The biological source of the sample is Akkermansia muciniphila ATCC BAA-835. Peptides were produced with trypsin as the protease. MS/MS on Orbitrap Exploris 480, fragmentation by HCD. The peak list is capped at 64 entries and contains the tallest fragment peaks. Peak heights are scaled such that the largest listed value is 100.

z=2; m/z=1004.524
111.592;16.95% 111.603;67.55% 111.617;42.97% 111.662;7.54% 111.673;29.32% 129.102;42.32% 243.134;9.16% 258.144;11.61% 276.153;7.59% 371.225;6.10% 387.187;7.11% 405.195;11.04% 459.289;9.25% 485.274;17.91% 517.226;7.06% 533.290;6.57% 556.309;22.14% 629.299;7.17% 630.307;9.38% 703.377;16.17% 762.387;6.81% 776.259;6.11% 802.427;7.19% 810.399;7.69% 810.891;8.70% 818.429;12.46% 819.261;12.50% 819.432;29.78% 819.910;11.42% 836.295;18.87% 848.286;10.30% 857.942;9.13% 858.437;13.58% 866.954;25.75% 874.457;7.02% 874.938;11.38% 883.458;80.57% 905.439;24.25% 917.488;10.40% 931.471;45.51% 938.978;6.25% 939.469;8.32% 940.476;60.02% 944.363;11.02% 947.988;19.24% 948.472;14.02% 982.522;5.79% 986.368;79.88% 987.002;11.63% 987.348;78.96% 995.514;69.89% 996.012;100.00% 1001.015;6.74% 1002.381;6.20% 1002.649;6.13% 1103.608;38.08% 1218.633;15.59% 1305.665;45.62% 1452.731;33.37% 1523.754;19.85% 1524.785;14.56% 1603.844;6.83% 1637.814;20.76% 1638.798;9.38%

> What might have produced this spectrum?
IEKNAFSDVSVREKEEK, probability 0.99

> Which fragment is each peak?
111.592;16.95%[?] 111.603;67.55%[?] 111.617;42.97%[?] 111.662;7.54%[?] 111.673;29.32%[?] 129.102;42.32%[y1-H2O] 243.134;9.16%[b2] 258.144;11.61%[y2-H2O] 276.153;7.59%[y2] 371.225;6.10%[b3] 387.187;7.11%[y3-H2O] 405.195;11.04%[y3] 459.289;9.25%[?] 485.274;17.91%[b4] 517.226;7.06%[?] 533.290;6.57%[y4] 556.309;22.14%[b5] 629.299;7.17%[?] 630.307;9.38%[?] 703.377;16.17%[b6] 762.387;6.81%[y13++] 776.259;6.11%[?] 802.427;7.19%[b14++] 810.399;7.69%[y14-H2O++] 810.891;8.70%[y14-NH3++] 818.429;12.46%[y6] 819.261;12.50%[?] 819.432;29.78%[?] 819.910;11.42%[?] 836.295;18.87%[?] 848.286;10.30%[?] 857.942;9.13%[b15-H2O++] 858.437;13.58%[b15-NH3++] 866.954;25.75%[b15++] 874.457;7.02%[y15-H2O++] 874.938;11.38%[y15-NH3++] 883.458;80.57%[y15++] 905.439;24.25%[b8] 917.488;10.40%[?] 931.471;45.51%[b16++] 938.978;6.25%[y16-H2O++] 939.469;8.32%[y16-NH3++] 940.476;60.02%[?] 944.363;11.02%[?] 947.988;19.24%[y16++] 948.472;14.02%[?] 982.522;5.79%[?] 986.368;79.88%[?] 987.002;11.63%[?] 987.348;78.96%[?] 995.514;69.89%[parent-H2O++] 996.012;100.00%[parent-NH3++] 1001.015;6.74%[?] 1002.381;6.20%[?] 1002.649;6.13%[?] 1103.608;38.08%[y9] 1218.633;15.59%[y10] 1305.665;45.62%[y11] 1452.731;33.37%[y12] 1523.754;19.85%[y13] 1524.785;14.56%[?] 1603.844;6.83%[b14] 1637.814;20.76%[y14] 1638.798;9.38%[?]

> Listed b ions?
b2, b3, b4, b5, b6, b8, b14, b15 and b16.

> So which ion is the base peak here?
m/z 996.012 is assigned as parent-NH3++, that is, the whole peptide after loss of ammonia.